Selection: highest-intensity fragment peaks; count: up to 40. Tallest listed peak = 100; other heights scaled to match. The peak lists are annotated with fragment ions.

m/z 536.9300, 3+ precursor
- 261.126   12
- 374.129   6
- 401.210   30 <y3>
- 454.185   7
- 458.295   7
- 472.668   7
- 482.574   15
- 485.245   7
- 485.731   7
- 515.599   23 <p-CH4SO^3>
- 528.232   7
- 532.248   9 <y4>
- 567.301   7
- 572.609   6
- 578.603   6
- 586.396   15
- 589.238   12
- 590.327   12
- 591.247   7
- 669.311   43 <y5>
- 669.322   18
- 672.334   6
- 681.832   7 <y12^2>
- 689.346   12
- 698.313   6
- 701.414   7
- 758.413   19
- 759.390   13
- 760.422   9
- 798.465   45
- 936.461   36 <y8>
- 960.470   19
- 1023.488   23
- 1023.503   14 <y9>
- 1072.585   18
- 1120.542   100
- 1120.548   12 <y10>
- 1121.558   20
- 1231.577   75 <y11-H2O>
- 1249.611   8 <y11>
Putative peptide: VM(ox)IEPSGPIHMPER, probability 0.99
PTMs: oxidation on M2
Calculated monoisotopic mass: 1607.7800 Da
Precursor error: -7.3 ppm
Explained intensity: 36%
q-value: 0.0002
Protein: Nephronectin (Npnt, Q91V88)
Measured neutral mass: 1607.768 Da

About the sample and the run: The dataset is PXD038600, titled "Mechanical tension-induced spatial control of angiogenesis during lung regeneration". The material is from Mus musculus. Sample details: strain: C57BL/6; material: lung; extract: extracellular matrix. Cleavage enzyme: trypsin. Measured on Q Exactive HF.